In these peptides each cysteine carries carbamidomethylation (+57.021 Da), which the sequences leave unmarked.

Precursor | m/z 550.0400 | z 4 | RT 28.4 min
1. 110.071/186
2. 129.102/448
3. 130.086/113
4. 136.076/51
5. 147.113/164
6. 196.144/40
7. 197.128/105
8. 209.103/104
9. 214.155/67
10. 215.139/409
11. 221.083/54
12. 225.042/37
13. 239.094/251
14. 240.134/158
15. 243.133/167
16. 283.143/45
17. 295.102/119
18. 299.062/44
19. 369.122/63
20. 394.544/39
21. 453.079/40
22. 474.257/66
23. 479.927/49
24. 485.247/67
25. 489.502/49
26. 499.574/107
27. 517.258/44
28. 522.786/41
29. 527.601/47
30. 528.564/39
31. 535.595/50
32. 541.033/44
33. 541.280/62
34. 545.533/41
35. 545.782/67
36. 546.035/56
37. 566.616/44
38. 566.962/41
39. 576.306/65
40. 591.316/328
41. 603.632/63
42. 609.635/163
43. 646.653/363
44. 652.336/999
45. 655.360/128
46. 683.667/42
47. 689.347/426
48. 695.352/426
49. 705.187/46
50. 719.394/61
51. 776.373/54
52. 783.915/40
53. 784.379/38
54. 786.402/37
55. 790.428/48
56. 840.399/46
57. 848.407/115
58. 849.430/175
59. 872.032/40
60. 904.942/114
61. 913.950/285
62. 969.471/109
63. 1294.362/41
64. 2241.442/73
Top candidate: LEKEMEQKHREELEQLK
Assignment confidence: probable
Other contenders: none
Formula: C93H157N27O32S
Theoretical neutral mass: 2196.1209 Da
Intensity explained: 64%
Bond coverage: 12 of 16
Protein match: Deubiquitinase OTUD6B (OTUD6B, Q8N6M0)
Residues: 55-71
Residues whose order the peaks leave open: R10-E12, L13-Q15
Labelled peaks:
1. 110.071/186 H immonium
2. 129.102/448 y(1)-H2O
3. 130.086/113 y(1)-NH3
4. 136.076/51 n/a
5. 147.113/164 y(1)
6. 196.144/40 n/a
7. 197.128/105 n/a
8. 209.103/104 n/a
9. 214.155/67 n/a
10. 215.139/409 a(2)
11. 221.083/54 n/a
12. 225.042/37 n/a
13. 239.094/251 n/a
14. 240.134/158 n/a
15. 243.133/167 b(2)
16. 283.143/45 n/a
17. 295.102/119 n/a
18. 299.062/44 n/a
19. 369.122/63 n/a
20. 394.544/39 y(9)(3+)
21. 453.079/40 n/a
22. 474.257/66 n/a
23. 479.927/49 y(11)(3+)
24. 485.247/67 n/a
25. 489.502/49 y(15)(4+)
26. 499.574/107 n/a
27. 517.258/44 n/a
28. 522.786/41 y(8)(2+)
29. 527.601/47 n/a
30. 528.564/39 n/a
31. 535.595/50 n/a
32. 541.033/44 n/a
33. 541.280/62 n/a
34. 545.533/41 p-H2O(4+)
35. 545.782/67 p-NH3(4+)
36. 546.035/56 p-NH3(4+) 13C
37. 566.616/44 y(13)(3+)
38. 566.962/41 n/a
39. 576.306/65 n/a
40. 591.316/328 y(9)(2+)
41. 603.632/63 n/a
42. 609.635/163 y(14)(3+)
43. 646.653/363 b(15)(3+)
44. 652.336/999 y(15)(3+)
45. 655.360/128 y(10)(2+)
46. 683.667/42 n/a
47. 689.347/426 n/a
48. 695.352/426 y(16)(3+)
49. 705.187/46 n/a
50. 719.394/61 y(11)(2+)
51. 776.373/54 n/a
52. 783.915/40 y(12)(2+)
53. 784.379/38 b(12)(2+)
54. 786.402/37 n/a
55. 790.428/48 n/a
56. 840.399/46 n/a
57. 848.407/115 n/a
58. 849.430/175 y(13)(2+)
59. 872.032/40 n/a
60. 904.942/114 y(14)-H2O(2+)
61. 913.950/285 y(14)(2+)
62. 969.471/109 b(15)(2+)
63. 1294.362/41 n/a
64. 2241.442/73 n/a

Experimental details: Sample species: Homo sapiens. Digest: trypsin. Fragmented using HCD.